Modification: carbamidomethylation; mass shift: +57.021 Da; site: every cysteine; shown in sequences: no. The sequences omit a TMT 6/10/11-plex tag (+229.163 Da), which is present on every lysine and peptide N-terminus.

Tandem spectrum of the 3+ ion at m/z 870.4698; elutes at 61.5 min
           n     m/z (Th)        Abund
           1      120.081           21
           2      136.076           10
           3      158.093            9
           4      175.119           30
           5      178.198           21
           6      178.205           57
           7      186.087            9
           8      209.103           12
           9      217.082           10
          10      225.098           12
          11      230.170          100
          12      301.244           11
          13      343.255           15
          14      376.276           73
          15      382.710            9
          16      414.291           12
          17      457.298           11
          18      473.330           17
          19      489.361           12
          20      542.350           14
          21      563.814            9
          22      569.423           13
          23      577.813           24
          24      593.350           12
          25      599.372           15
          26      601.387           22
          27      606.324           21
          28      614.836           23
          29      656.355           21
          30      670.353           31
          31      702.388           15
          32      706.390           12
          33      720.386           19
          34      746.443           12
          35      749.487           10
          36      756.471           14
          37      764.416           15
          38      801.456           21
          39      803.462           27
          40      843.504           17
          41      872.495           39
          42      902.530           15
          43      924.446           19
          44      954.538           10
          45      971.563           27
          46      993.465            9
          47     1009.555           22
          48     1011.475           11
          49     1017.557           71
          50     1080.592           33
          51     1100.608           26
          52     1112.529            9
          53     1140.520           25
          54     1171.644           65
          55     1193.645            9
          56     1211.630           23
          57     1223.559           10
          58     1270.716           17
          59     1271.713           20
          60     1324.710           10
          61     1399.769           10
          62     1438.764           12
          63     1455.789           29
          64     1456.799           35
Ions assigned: {"175.119": "y1+ +R", "756.471": "y7+", "843.504": "y8+ +S", "971.563": "y9+ +Q", "1100.608": "y10+ +E", "1171.644": "y11+ +A", "1270.716": "y12+ +V", "1455.789": "y14+ +GQ", "343.255": "b1+ +L", "414.291": "b2+ +A", "542.350": "b3+ +Q", "599.372": "b4+ +G", "746.443": "b5+ +F", "803.462": "b6+ +G", "902.530": "b7+ +V", "1017.557": "b8+ +D", "577.813": "b9++ +H", "1211.630": "b10+ +G", "606.324": "b10++", "670.353": "b11++ +Q", "1438.764": "b12+ +V", "158.093": "y1-NH3+", "954.538": "y9-NH3+", "186.087": "internal-QG", "120.081": "imm F", "230.170": "whole tag", "1271.713": "y12+ iso1", "1456.799": "y14+ iso1"}
Candidate: LAQGFGVDHGQVAEQSAGVLQLR
P(correct): 99%
Elemental formula: C111[13C]4H186N33[15N]O35 | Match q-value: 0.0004 | Protein's organism: Mus musculus | Observed mass: 2608.388 Da | Residues the ladder does not order: A17-L22

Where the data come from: Taxon: Mus musculus. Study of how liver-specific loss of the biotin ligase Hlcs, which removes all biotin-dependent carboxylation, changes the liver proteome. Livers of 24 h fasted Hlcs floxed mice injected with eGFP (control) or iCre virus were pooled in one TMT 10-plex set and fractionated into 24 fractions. Peptides were generated by digestion with trypsin. Instrument: Orbitrap Fusion Lumos (fragmentation by HCD).